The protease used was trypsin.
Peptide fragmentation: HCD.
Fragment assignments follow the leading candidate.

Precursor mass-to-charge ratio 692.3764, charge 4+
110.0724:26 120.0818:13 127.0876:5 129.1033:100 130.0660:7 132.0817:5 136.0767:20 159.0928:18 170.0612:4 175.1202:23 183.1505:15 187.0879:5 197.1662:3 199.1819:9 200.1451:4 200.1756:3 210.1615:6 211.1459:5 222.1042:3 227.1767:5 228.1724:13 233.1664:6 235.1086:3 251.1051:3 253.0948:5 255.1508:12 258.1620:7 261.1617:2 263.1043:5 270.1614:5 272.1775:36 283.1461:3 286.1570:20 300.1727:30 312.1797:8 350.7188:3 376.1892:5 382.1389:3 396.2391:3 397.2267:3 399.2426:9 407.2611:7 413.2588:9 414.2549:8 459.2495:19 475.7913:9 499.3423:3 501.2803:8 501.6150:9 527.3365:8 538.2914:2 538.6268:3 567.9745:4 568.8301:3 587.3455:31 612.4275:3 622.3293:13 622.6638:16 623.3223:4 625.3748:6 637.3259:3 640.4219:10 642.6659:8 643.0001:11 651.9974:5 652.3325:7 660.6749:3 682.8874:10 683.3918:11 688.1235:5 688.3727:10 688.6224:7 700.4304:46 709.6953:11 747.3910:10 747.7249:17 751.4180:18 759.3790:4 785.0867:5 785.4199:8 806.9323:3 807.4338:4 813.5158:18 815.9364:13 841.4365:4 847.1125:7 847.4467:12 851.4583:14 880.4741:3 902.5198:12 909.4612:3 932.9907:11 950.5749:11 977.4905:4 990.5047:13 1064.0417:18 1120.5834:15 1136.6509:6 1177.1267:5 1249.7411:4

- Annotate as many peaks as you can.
  m/z 175.1202: y1 +R
m/z 312.1797: y2 +H
m/z 459.2495: y3 +F
m/z 587.3455: y4 +K
m/z 700.4304: y5 +I
m/z 350.7188: y5++
m/z 813.5158: y6 +I
m/z 407.2611: y6++
m/z 950.5749: y7 +H
m/z 475.7913: y7++
m/z 1136.6509: y8 +W
m/z 568.8301: y8++
m/z 1249.7411: y9 +L
m/z 625.3748: y9++
m/z 682.8874: y10++ +D
m/z 751.4180: y11++ +H
m/z 501.2803: y11+++
m/z 815.9364: y12++ +E
m/z 851.4583: y13++ +A
m/z 567.9745: y13+++
m/z 932.9907: y14++ +Y
m/z 622.3293: y14+++
m/z 990.5047: y15++ +D
m/z 660.6749: y15+++
m/z 1064.0417: y16++ +F
m/z 709.6953: y16+++
m/z 1120.5834: y17++ +L
m/z 747.3910: y17+++
m/z 1177.1267: y18++ +L
m/z 785.0867: y18+++
m/z 847.1125: y19+++ +W
m/z 228.1724: b2 +KV
m/z 414.2549: b3 +W
m/z 527.3365: b4 +L
m/z 640.4219: b5 +L
m/z 902.5198: b7 +FD
m/z 759.3790: b12++
m/z 977.4905: b15++ +LWH
m/z 651.9974: b15+++
m/z 806.9323: y12-H2O++
m/z 807.4338: y12-NH3++
m/z 210.1615: b2-H2O
m/z 211.1459: b2-NH3
m/z 396.2391: b3-H2O
m/z 397.2267: b3-NH3
m/z 200.1756: a2
m/z 499.3423: a4
m/z 612.4275: a5
m/z 688.1235: prec-NH3++++
m/z 199.1819: LL-CO internal
m/z 227.1767: LL internal
m/z 233.1664: LF-CO internal
m/z 235.1086: YA internal
m/z 253.0948: HD internal
m/z 258.1620: VW-CO internal
m/z 261.1617: LF internal
m/z 263.1043: FD internal
m/z 272.1775: WL-CO internal
m/z 286.1570: VW internal
m/z 300.1727: WL internal
m/z 376.1892: LFD internal
m/z 382.1389: EHD internal
m/z 399.2426: VWL internal
m/z 413.2588: WLL internal
m/z 110.0724: H immonium
m/z 120.0818: F immonium
m/z 136.0767: Y immonium
m/z 159.0928: W immonium
m/z 501.6150: y11+++ isotope
m/z 622.6638: y14+++ isotope
m/z 652.3325: b15+++ isotope
m/z 683.3918: y10++ isotope
m/z 688.3727: prec-NH3++++ isotope
m/z 688.6224: prec-NH3++++ 2nd isotope
m/z 747.7249: y17+++ isotope
m/z 785.4199: y18+++ isotope
m/z 847.4467: y19+++ isotope

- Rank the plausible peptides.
  KVWLLFDYAEHDLWHIIKFHR, 99%

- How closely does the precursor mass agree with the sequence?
  The calculated m/z is 692.3721, so the error is +6.2 ppm.

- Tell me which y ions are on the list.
  y1, y2, y3, y4, y5, y6, y7, y8, y9, y10, y11, y12, y13, y14, y15, y16, y17, y18 and y19.

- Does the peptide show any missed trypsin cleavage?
  n = 2; after K1 and K18.